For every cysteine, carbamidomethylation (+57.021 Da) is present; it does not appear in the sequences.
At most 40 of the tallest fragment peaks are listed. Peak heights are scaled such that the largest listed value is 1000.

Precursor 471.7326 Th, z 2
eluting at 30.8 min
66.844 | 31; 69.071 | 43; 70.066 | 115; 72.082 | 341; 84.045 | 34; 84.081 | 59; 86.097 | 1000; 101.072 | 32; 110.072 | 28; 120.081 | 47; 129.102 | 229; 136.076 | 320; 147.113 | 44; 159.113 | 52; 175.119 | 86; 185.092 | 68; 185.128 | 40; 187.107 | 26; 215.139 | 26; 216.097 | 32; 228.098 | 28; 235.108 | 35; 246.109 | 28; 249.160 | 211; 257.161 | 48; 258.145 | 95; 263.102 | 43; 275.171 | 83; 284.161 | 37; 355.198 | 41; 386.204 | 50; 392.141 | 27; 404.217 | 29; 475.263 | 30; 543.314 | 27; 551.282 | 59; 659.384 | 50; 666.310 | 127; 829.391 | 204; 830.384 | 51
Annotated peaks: immonium E-H2O (84.045), immonium K-NH3 (84.081), immonium L/I (86.097), immonium Q (101.072), immonium F (120.081), y1-H2O (129.102), immonium Y (136.076), y1 (147.113), DF-CO internal (235.108), a2 (249.160), y2-H2O (257.161), y2-NH3 (258.145), DF internal (263.102), y2 (275.171), y3-H2O (386.204), y3 (404.217), y4 (551.282), y5 (666.310)
Candidate peptides:
* IYDFEQK	confident
Monoisotopic mass: 941.4494 Da
Precursor error: +1.3 ppm
Backbone bonds with an ion: 5 of 6
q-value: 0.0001
Protein: Uncharacterized protein (MXAN_3513, Q1D6L6)
Species: Myxococcus xanthus
Observed mass: 941.451 Da
Order not shown by the fragments: I1-Y2

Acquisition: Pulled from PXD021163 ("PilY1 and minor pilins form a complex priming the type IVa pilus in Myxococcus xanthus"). In terms of species, the sample is from Myxococcus xanthus DK 1622. Experimental condition: strain: DK1622 derivative. The proteins underwent trypsin digestion. The measurements were made on Q Exactive.